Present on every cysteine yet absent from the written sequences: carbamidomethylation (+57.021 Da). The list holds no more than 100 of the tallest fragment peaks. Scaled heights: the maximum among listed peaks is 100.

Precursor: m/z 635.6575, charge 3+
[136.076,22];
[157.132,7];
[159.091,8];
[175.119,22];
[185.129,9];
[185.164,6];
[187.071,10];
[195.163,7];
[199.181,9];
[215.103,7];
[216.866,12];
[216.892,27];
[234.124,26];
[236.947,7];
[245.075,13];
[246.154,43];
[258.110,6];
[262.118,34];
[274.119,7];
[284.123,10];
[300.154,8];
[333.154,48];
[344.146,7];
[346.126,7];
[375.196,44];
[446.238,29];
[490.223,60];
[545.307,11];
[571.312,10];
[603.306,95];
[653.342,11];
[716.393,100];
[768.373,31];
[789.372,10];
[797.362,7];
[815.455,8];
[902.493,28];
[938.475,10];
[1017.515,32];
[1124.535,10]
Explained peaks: y1+ +R = 175.119; y2+ +A = 246.154; y3+ +E = 375.196; y4+ +D = 490.223; y5+ +I = 603.306; y6+ +L = 716.393; y7+ +V = 815.455; y8+ +S = 902.493; y9+ +D = 1017.515; b2+ +NF = 262.118; b3+ +A = 333.154; b4+ +L = 446.238; b5+ +V = 545.307; b7+ +DE = 789.372; a2+ = 234.124; internal AL-CO = 157.132; internal AL = 185.129; internal VD = 215.103; internal DE = 245.075; internal VDE = 344.146
Top hit: NFALVDEVDSVLIDEAR (very high, 99%)
Elemental formula: C83H133N21O30
Bonds covered: 14 of 16
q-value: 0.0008
From protein: Protein translocase subunit SecA (secA, Q8DSF0)
Residues: 202-218
Precursor neutral mass: 1903.951 Da
Residues the ladder does not order: N1-F2, D6-E7

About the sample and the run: The origin of the sample is Streptococcus mutans serotype C. Recorded for this sample: material: cytoplasmic membrane; medium: Terleckyj defined medium; genotype: srtA deletion. The digesting enzyme was trypsin. Acquired on Q Exactive HF.